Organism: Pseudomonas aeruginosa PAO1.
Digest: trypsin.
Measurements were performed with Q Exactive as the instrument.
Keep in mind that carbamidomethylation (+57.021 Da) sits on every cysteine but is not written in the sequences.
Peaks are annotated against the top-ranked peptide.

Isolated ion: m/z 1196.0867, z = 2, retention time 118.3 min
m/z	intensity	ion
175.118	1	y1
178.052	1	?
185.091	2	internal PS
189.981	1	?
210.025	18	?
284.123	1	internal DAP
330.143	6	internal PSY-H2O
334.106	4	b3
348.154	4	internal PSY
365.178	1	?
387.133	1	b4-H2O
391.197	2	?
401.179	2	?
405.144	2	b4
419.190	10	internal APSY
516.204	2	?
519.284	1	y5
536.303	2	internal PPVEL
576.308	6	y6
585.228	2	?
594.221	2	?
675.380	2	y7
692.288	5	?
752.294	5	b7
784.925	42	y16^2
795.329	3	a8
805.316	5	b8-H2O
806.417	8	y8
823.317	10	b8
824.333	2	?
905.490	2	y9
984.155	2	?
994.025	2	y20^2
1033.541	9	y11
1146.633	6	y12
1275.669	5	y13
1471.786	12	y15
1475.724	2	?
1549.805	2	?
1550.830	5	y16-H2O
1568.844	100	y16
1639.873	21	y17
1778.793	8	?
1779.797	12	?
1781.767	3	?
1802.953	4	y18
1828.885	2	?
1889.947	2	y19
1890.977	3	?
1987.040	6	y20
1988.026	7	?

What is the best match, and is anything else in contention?
1) MSDAPSYAPPVELGAVMVGGTVSR | 0.99

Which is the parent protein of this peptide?
Enoyl reductase (ER) domain-containing protein (PA2197, Q9I1S0), residues 58 to 81.

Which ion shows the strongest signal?
The peak at m/z 1568.844 is y16: the last 16 residues (PPVELGAVMVGGTVSR), charge 1+.

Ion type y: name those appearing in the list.
y1, y5, y6, y7, y8, y9, y11, y12, y13, y15, y16, y17, y18, y19 and y20.